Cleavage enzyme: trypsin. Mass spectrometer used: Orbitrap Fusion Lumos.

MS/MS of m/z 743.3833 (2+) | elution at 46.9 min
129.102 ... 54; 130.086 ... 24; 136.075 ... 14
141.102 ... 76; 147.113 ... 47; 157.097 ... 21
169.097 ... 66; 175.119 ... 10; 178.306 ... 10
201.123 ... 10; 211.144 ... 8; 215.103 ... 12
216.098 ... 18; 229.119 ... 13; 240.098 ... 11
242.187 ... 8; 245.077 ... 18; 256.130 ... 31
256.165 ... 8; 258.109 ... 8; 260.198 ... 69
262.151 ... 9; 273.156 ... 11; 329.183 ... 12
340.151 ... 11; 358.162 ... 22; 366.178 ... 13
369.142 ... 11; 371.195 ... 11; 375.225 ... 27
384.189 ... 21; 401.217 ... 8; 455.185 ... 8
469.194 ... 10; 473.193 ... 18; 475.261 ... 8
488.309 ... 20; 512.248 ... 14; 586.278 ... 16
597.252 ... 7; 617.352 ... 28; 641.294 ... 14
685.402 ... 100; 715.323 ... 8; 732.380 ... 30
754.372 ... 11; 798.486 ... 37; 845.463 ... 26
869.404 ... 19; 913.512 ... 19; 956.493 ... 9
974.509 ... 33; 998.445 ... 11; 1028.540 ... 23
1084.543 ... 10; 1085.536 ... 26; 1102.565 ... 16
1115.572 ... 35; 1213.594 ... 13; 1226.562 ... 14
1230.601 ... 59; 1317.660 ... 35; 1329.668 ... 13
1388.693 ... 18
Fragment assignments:
ion	m/z
y1 +K	147.113
y2 +L	260.198
y3 +D	375.225
y4 +L	488.309
y5 +E	617.352
y6 +D	732.380
y7 +L	845.463
y8 +E	974.509
y9 +Q	1102.565
y11 +SQ	1317.660
y12 +A	1388.693
b2 +PA	169.097
b3 +S	256.130
b4 +Q	384.189
b5 +Q	512.248
b6 +E	641.294
b7 +L	754.372
b8 +D	869.404
b9 +E	998.445
b11 +LD	1226.562
y1-H2O	129.102
y1-NH3	130.086
y2-H2O	242.187
y8-H2O	956.493
y9-NH3	1085.536
y10-NH3	1213.594
b4-H2O	366.178
a2	141.102
int. LD-CO	201.123
int. SQ	216.098
int. LD	229.119
int. QE-H2O	240.098
int. DE	245.077
int. QE	258.109
int. ELD-H2O	340.151
int. ELD	358.162
int. QEL	371.195
int. DELD	473.193
Proposed peptide: PASQQELDELDLK (strong)
Modified residues: none
Mass error: +10.9 ppm
Order not fixed by the main ion series: none